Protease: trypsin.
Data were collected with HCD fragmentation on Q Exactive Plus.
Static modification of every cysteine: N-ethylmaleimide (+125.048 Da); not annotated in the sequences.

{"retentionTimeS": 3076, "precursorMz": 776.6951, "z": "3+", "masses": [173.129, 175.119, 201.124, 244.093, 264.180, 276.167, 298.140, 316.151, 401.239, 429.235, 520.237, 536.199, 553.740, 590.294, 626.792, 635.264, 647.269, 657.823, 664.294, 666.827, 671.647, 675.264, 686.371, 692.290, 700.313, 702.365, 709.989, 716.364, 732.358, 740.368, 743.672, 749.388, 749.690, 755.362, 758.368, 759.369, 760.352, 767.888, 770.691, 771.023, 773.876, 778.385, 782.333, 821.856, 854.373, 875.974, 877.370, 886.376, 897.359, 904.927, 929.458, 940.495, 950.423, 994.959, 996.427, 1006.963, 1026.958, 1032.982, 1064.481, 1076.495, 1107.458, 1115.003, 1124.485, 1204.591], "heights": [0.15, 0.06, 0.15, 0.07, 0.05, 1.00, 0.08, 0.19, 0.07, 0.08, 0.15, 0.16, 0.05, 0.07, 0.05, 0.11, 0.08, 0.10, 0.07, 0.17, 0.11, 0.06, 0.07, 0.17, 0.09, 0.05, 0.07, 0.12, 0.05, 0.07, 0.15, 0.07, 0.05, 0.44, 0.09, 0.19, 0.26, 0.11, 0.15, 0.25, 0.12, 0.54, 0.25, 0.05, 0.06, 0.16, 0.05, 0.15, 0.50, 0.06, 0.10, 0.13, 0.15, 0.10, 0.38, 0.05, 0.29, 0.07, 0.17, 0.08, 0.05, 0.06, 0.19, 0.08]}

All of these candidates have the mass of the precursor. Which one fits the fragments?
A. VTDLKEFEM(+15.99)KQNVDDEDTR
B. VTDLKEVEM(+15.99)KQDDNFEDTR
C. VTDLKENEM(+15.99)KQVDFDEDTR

Choice C (VTDLKENEM(+15.99)KQVDFDEDTR).

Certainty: 99%
Labelled peaks: y1 = 175.119 | y2 = 276.167 | y4 = 520.237 | y5 = 635.264 | y6 = 782.333 | y7 = 897.359 | y8 = 996.427 | y9 = 1124.485 | y10^2+ = 626.792 | y11^2+ = 700.313 | y13^2+ = 821.856 | y14^2+ = 886.376 | y15^2+ = 950.423 | y16^2+ = 1006.963 | y16^3+ = 671.647 | y17^2+ = 1064.481 | y17^3+ = 709.989 | y18^2+ = 1115.003 | y18^3+ = 743.672 | b2 = 201.124 | b3 = 316.151 | b4 = 429.235 | b6 = 686.371 | b8 = 929.458 | b9 = 1076.495 | b10 = 1204.591 | b11^2+ = 666.827 | b12^2+ = 716.364 | b13^2+ = 773.876 | b15^2+ = 904.927 | b17^2+ = 1026.958 | y9-17 = 1107.458 | y9-18^2+ = 553.740 | y14-64^2+ = 854.373 | y14-18^2+ = 877.370 | b3-18 = 298.140 | b11-18^2+ = 657.823 | a2 = 173.129 | a4 = 401.239 | precursor-64^3+ = 755.362 | precursor-18^3+ = 770.691 | precursor-17^3+ = 771.023 | EN internal = 244.093